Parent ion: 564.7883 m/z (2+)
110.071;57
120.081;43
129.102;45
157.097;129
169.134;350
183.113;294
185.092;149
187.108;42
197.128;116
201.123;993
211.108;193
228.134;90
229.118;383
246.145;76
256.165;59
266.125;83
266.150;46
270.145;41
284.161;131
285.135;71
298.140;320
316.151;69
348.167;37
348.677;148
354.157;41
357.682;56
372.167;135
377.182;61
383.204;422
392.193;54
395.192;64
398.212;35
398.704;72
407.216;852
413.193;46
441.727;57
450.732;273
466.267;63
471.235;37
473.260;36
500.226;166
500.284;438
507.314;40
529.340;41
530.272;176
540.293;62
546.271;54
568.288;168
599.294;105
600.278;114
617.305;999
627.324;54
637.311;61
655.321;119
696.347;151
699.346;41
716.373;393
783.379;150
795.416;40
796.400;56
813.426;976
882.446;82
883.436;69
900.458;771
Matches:
#1 EVSPVSFHQV (near certain)
Monoisotopic mass: 1127.5611 Da
Error: +0.8 ppm
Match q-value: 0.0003
Species: Homo sapiens
Neutral mass: 1127.562 Da
Order not fixed by the main ion series: E1-V2, Q9-V10
What each peak is:
110.071 Imm-H
120.081 Imm-F
157.097 internal SP-CO
169.134 internal PV-CO
185.092 internal SP
187.108 internal VS
197.128 internal PV
201.123 a2
211.108 b2-H2O
228.134 y2-H2O
229.118 b2
246.145 y2
266.125 internal HQ
266.150 internal VSP-H2O
284.161 internal VSP
285.135 internal FH
298.140 b3-H2O
316.151 b3
354.157 internal SFH-H2O
372.167 internal SFH
383.204 y3
395.192 b4-H2O
398.212 y7-H2O++
398.704 y7-NH3++
407.216 y7++
413.193 internal FHQ
441.727 y8-H2O++
450.732 y8++
471.235 internal VSFH
500.226 internal SFHQ
530.272 y4
568.288 internal PVSFH
600.278 y5-NH3
617.305 y5
696.347 internal PVSFHQ
699.346 y6-NH3
716.373 y6
795.416 y7-H2O
796.400 y7-NH3
813.426 y7
882.446 y8-H2O
883.436 b8
900.458 y8

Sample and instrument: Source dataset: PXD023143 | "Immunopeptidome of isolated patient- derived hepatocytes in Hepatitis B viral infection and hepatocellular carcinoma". Sample: Homo sapiens. Experimental condition: extract: HLA-I bound peptides (immunoprecipitation). Protease digestion: not performed. Fragmentation: HCD; instrument: Orbitrap Fusion Lumos.